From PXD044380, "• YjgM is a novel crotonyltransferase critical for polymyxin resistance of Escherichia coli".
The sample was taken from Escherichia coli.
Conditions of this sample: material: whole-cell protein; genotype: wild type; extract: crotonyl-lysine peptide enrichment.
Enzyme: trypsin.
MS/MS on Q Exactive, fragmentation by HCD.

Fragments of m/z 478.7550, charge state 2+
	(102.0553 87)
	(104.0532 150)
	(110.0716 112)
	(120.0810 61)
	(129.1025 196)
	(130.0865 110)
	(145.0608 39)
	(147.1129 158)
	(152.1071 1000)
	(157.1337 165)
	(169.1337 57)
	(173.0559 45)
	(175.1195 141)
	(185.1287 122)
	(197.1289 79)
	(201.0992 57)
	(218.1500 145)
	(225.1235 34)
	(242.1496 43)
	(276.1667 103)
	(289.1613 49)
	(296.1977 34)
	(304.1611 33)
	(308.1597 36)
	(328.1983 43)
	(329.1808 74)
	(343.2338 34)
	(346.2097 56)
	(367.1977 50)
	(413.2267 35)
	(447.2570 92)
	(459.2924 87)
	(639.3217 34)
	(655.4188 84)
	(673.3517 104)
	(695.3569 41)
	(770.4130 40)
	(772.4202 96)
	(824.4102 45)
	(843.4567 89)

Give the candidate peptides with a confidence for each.
DGEK[+68.0262]LQAK (confidence 0.99)

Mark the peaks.
  147.1129 y1
  218.1500 y2
  346.2097 y3
  459.2924 y4
  655.4188 y5
  173.0559 b2
  129.1025 y1-H2O
  130.0865 y1-NH3
  328.1983 y3-H2O
  329.1808 y3-NH3
  145.0608 a2
  102.0553 imm(E)